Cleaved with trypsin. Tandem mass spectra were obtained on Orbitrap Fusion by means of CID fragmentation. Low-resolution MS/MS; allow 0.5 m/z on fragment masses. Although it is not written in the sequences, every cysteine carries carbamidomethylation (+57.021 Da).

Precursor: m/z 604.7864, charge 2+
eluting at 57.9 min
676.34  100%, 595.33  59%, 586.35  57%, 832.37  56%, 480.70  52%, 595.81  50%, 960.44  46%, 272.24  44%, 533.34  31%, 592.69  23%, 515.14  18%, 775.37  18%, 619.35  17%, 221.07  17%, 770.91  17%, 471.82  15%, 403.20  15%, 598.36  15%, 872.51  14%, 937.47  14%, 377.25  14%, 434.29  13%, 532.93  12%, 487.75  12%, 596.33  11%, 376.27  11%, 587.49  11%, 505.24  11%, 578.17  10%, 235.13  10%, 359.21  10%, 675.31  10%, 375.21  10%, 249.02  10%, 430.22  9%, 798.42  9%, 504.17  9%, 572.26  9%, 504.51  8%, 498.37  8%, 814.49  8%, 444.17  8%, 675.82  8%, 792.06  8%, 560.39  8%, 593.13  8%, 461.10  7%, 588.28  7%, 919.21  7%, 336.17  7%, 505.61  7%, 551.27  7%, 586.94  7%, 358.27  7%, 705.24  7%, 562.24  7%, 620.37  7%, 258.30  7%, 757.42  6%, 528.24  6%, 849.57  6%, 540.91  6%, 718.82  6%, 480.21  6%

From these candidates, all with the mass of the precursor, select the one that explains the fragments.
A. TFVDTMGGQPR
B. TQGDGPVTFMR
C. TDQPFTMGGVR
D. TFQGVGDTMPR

Answer: D
Matched b and y ions: 5 for A, 1 for B, 1 for C and 15 for D.

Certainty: 0.99
Ion assignments: 272.24 y2, 403.20 y3, 504.17 y4, 619.35 y5, 676.34 y6, 775.37 y7, 832.37 y8, 960.44 y9, 480.70 y9++, 249.02 b2, 377.25 b3, 434.29 b4, 533.34 b5, 705.24 b7, 937.47 b9, 757.42 y7-H2O, 359.21 b3-H2O, 572.26 b6-H2O, 595.33 prec-H2O++, 620.37 y5 13C